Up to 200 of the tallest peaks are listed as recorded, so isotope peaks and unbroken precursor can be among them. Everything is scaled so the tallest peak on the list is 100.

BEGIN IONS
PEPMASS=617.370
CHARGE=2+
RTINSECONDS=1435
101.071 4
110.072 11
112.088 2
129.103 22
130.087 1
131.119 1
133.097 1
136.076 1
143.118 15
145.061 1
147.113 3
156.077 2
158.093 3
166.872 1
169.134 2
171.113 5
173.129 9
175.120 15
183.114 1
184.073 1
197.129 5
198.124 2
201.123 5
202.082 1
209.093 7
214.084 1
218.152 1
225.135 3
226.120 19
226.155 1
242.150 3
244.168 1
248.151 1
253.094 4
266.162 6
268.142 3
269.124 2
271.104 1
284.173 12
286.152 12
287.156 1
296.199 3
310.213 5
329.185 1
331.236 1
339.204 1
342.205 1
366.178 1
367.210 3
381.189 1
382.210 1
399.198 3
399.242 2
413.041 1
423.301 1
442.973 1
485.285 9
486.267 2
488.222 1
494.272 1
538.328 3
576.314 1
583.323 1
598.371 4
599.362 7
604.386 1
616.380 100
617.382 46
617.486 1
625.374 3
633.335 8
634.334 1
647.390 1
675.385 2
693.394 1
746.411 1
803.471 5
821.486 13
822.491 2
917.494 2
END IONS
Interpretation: GINKPVIIDHK, high
PTMs: none
Elemental formula: C56H96N16O15
Intensity explained: 27%
Backbone bonds with an ion: 6 of 10
Protein match: Lipoprotein (FUT82_13800, A0A0B7GT51)
Residues: 25-35
Neutral mass: 1232.725 Da
Order not shown by the fragments: G1-I2, N3-K4, P5-V6
Marked peaks:
  147.113 y1
  284.173 y2
  399.198 y3
  625.374 y5
  821.486 y7
  171.113 b2
  129.103 y1-H2O
  130.087 y1-NH3
  266.162 y2-H2O
  381.189 y3-H2O
  494.272 y4-H2O
  803.471 y7-H2O
  143.118 a2
  310.213 internal-PVI
  342.205 internal-IID
  366.178 internal-IDH
  538.328 internal-PVIID
  675.385 internal-PVIIDH
  110.072 Imm-H
  822.491 y7 isotope

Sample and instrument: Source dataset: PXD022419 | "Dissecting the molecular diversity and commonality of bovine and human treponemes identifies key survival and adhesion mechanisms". Proteins were subjected to digestion with trypsin. The experiment used Q Exactive as its mass spectrometer.